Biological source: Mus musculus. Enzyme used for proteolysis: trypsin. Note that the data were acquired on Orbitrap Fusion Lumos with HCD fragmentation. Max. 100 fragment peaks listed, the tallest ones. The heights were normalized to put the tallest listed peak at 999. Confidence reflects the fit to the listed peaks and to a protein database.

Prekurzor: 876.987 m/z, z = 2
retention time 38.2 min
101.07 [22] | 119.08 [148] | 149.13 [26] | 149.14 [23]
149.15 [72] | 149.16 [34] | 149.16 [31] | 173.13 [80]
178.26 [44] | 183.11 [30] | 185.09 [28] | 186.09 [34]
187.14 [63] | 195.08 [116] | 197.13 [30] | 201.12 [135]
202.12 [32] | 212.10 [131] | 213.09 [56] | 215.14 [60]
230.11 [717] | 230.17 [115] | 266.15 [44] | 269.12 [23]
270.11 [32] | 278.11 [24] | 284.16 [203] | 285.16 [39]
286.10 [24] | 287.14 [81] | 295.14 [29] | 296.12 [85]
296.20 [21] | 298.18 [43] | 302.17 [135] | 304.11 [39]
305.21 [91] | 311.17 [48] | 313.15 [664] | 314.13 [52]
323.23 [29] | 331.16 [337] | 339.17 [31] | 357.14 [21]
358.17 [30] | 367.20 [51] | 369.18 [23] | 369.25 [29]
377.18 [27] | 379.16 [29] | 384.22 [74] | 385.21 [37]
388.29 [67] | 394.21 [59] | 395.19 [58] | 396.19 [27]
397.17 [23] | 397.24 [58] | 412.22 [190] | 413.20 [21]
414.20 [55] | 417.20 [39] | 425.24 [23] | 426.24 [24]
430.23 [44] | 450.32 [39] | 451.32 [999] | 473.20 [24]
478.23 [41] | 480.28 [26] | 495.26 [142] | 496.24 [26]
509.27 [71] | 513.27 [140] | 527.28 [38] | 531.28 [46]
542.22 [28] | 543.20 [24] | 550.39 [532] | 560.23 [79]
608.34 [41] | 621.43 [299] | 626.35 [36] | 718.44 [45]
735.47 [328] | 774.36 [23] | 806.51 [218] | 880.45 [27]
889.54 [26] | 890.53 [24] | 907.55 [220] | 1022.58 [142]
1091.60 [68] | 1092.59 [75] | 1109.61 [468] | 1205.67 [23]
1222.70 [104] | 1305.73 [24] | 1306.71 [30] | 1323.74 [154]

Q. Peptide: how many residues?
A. It has 14 residues.

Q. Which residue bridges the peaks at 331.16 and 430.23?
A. Observed 99.07, residue mass 99.07, matched to valine (V).

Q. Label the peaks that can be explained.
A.
451.32,y1 +K(+304.21)
550.39,y2 +V
621.43,y3 +A
735.47,y4 +N
806.51,y5 +A
907.55,y6 +T
1022.58,y7 +D
1109.61,y8 +S
1222.70,y9 +I
1323.74,y10 +T
230.11,b2 +TQ
331.16,b3 +T
430.23,b4 +V
531.28,b5 +T
718.44,y4-NH3
889.54,y6-H2O
890.53,y6-NH3
1091.60,y8-H2O
1092.59,y8-NH3
1205.67,y9-NH3
1305.73,y10-H2O
1306.71,y10-NH3
212.10,b2-H2O
213.09,b2-NH3
313.15,b3-H2O
314.13,b3-NH3
412.22,b4-H2O
413.20,b4-NH3
513.27,b5-H2O
626.35,b6-H2O
202.12,a2
173.13,int. TV-CO
183.11,int. TV-H2O
186.09,int. AN
187.14,int. TI-CO
197.13,int. TI-H2O
201.12,int. TV
215.14,int. TI
269.12,int. TAN-H2O
284.16,int. TVT-H2O
285.16,int. NAV
286.10,int. SDT-H2O
287.14,int. TAN
302.17,int. TVT
304.11,int. SDT
358.17,int. TANA
417.20,int. TISD
101.07,immonium Q
305.21,whole tag

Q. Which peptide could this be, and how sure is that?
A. {"TQTVTISDTANAVK(+304.21)": "confident"}